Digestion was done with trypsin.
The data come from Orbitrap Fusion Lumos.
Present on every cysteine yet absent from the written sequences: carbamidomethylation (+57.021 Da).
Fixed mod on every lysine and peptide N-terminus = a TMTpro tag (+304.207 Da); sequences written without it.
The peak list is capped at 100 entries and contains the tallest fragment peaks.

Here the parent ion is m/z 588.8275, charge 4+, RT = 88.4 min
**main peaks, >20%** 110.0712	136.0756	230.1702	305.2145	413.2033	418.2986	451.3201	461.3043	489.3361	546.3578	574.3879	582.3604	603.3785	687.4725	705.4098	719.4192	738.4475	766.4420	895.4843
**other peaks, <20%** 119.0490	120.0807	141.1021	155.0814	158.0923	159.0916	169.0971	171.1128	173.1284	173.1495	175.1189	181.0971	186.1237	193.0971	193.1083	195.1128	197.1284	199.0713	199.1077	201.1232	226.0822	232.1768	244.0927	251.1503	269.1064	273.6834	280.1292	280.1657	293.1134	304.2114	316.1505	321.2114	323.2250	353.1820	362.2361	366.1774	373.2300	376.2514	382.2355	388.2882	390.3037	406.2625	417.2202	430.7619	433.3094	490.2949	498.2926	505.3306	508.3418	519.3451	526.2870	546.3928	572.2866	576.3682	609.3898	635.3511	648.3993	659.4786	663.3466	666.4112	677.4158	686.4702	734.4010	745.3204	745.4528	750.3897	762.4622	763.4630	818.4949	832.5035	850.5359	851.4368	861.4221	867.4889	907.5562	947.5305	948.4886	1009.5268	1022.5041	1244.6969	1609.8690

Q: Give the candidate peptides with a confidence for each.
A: LAGGYENVPTVDIHMK (99%)

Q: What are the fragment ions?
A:
136.0756,immonium Y
603.3785,b4
451.3201,y1
582.3604,y2
413.2033,internal PTVD
719.4192,y3
418.2986,b1
305.2145,whole tag
110.0712,immonium H
766.4420,b5
546.3578,b3
489.3361,b2
895.4843,b6
738.4475,a5
199.1077,internal PT
171.1128,internal PT-CO
390.3037,a1
181.0971,internal PT-H2O
1009.5268,b7
226.0822,internal EN-H2O
316.1505,internal TVD
173.1284,internal TV-CO
201.1232,internal TV
433.3094,y1-H2O
663.3466,internal PTVDIH
269.1064,internal HM
1244.6969,y8
251.1503,internal IH
366.1774,internal DIH
832.5035,y4
244.0927,internal EN
526.2870,internal PTVDI
867.4889,a6
293.1134,internal YE
197.1284,internal VP
947.5305,y5